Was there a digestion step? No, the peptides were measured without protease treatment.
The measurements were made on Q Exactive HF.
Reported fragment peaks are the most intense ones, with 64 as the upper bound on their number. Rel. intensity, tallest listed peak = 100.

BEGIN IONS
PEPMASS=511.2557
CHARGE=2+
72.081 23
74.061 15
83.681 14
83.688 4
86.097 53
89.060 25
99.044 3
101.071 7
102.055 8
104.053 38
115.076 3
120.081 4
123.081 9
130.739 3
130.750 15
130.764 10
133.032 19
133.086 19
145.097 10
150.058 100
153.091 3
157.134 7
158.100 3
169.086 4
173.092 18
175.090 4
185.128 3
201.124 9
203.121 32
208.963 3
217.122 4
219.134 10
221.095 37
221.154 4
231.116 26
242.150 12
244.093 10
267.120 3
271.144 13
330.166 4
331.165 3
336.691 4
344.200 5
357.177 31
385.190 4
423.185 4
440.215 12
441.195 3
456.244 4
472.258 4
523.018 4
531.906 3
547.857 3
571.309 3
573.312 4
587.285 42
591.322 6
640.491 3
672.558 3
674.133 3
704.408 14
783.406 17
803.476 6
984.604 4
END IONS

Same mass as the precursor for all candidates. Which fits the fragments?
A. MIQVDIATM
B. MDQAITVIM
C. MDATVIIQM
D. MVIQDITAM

Option D: MVIQDITAM.

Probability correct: 0.99
Marked peaks: y1 = 150.058; y2 = 221.095; b2 = 231.116; b3 = 344.200; b4 = 472.258; b5 = 587.285; b7-H2O = 783.406; a2 = 203.121; int TA-CO = 145.097; int TA = 173.092; int IQ = 242.150; int QD = 244.093; int DIT = 330.166; int IQD = 357.177; int VIQD = 456.244; Imm-V = 72.081; Imm-T = 74.061; Imm-L/I = 86.097; Imm-Q = 101.071; Imm-M = 104.053